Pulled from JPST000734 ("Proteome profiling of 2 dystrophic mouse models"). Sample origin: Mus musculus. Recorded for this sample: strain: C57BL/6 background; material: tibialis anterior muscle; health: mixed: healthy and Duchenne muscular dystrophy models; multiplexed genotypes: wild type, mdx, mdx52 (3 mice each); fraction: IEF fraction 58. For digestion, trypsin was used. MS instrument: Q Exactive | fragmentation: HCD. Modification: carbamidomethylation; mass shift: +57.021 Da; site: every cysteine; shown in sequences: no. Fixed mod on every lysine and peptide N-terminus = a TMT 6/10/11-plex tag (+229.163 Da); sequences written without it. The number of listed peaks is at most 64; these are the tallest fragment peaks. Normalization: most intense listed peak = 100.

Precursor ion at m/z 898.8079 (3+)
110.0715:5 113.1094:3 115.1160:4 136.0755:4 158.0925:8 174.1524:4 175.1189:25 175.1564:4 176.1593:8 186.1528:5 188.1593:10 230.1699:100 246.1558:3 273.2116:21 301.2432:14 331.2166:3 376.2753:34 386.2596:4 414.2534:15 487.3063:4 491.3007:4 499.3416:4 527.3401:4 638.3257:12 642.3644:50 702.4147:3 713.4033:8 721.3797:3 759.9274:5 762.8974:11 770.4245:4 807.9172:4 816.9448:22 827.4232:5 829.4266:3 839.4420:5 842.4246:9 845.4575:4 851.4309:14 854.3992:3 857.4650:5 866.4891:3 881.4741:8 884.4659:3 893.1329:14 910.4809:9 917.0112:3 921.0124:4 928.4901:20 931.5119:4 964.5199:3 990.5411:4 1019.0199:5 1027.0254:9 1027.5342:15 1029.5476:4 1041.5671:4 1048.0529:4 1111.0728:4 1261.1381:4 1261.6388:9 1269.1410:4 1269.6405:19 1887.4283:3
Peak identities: y1 at 175.1189, y2 at 246.1558, y5 at 638.3257, y7 at 854.3992, y11^2 at 762.8974, y12^2 at 827.4232, y17^2 at 1027.0254, b2 at 414.2534, b3 at 527.3401, b4 at 642.3644, b5 at 713.4033, b6 at 770.4245, b7 at 857.4650, b8 at 928.4901, b9 at 1041.5671, b14^2 at 921.0124, b15^2 at 964.5199, y1-17 at 158.0925, b7-18 at 839.4420, b8-18 at 910.4809, a2 at 386.2596, a3 at 499.3416, p-17^3 at 893.1329, immonium Y at 136.0755, tag ion at 230.1699, y17^2 iso1 at 1027.5342
Possible identities:
#1 PSLDAGSAIEANKQSEYTQAR (0.99)
Chemical formula: C109[13C]8H190N30[15N]2O40
Intensity explained: 56%
Cleavages seen: 14 of 20
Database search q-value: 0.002
From protein: Isoform 2 of Sarcalumenin (Srl, Q7TQ48-1)
Protein positions: 316-336
Neutral mass: 2693.402 Da
Order taken from the database: P1-S2, A11-Q14, Y17-Q19